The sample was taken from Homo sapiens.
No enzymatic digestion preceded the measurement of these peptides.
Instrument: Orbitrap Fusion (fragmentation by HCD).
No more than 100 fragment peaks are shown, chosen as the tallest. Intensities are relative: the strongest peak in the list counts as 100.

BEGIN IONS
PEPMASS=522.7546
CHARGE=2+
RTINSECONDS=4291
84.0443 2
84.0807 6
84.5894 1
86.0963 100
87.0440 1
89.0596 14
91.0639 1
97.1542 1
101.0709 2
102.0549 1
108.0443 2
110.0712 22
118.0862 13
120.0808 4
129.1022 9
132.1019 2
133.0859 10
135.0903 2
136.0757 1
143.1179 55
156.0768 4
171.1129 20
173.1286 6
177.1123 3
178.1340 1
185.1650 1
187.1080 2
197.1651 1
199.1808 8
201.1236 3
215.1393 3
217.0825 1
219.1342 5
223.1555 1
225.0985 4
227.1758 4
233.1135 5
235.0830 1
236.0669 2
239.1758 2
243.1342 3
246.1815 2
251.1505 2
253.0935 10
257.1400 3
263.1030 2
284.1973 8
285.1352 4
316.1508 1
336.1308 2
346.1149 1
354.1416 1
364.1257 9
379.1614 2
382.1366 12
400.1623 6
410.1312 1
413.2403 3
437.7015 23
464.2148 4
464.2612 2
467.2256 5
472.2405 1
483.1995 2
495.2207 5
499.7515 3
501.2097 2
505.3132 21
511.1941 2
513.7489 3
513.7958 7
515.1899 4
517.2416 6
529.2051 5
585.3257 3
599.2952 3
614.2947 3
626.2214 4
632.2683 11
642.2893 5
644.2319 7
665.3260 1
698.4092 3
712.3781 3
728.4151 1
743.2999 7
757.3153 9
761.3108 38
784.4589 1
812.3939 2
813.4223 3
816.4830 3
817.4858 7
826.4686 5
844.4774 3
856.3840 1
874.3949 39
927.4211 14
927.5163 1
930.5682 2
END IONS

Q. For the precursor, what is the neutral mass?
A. The expression (m/z − 1.00728) × 2 evaluates to 1043.495 Da.

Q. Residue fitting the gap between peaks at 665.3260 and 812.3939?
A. They sit 147.0679 apart, and that matches phenylalanine (F) (residue mass 147.0684).

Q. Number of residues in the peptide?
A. It has 9 residues.

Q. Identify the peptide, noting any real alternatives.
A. GLIEDHFDV
Conf.: confident

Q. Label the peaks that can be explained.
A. 118.09 = y1, 233.11 = y2, 517.24 = y4, 632.27 = y5, 761.31 = y6, 874.39 = y7, 437.70 = y7 2+, 171.11 = b2, 284.20 = b3, 413.24 = b4, 665.33 = b6, 812.39 = b7, 927.42 = b8, 464.21 = b8 2+, 743.30 = y6-H2O, 856.38 = y7-H2O, 143.12 = a2, 513.75 = p-H2O 2+, 199.18 = internal LI-CO, 215.14 = internal IE-CO, 225.10 = internal DH-CO, 227.18 = internal LI, 243.13 = internal IE, 253.09 = internal DH, 257.14 = internal HF-CO, 263.10 = internal FD, 285.14 = internal HF, 364.13 = internal EDH-H2O, 382.14 = internal EDH, 400.16 = internal DHF, 495.22 = internal IEDH, 515.19 = internal DHFD, 529.21 = internal EDHF, 84.04 = imm(E-H2O), 86.10 = imm(L/I), 102.05 = imm(E), 110.07 = imm(H), 120.08 = imm(F)

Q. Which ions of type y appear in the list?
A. y1, y2, y4, y5, y6 and y7.

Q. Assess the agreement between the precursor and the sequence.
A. The mass error is +2.2 ppm, as the calculated m/z is 522.7535.

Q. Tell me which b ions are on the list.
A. b2, b3, b4, b6, b7 and b8.

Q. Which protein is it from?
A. Endoplasmic reticulum aminopeptidase 1 (ERAP1, Q9NZ08), residues 230 to 238.